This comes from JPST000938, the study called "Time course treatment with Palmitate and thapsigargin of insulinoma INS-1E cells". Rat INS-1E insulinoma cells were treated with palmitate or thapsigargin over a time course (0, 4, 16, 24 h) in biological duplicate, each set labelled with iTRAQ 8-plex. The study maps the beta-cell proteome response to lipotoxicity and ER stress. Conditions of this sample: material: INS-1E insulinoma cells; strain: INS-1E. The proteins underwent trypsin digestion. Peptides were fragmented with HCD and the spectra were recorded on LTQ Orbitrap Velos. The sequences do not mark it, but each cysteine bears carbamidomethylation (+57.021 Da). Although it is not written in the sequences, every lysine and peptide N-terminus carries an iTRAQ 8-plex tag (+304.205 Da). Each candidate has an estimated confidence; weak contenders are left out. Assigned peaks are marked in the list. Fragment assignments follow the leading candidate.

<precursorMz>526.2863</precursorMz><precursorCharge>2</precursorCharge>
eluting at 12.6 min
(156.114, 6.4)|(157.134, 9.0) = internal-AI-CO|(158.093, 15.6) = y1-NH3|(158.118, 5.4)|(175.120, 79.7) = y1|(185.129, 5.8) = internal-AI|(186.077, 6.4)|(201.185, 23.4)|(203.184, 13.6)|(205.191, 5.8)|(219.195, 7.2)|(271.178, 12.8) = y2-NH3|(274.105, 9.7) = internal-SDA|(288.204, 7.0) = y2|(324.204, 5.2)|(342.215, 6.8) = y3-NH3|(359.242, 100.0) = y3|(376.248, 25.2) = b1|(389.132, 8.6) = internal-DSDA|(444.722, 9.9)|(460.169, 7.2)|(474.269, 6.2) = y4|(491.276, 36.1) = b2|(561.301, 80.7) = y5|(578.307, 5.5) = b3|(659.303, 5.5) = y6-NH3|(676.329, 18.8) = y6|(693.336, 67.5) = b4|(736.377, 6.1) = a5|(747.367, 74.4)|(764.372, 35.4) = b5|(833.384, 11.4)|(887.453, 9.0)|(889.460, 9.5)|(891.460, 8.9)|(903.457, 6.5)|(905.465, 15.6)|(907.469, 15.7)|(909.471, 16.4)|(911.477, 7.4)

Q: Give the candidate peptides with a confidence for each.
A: ADSDAIR
Probability: 0.99

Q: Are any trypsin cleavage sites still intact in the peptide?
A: Zero missed sites.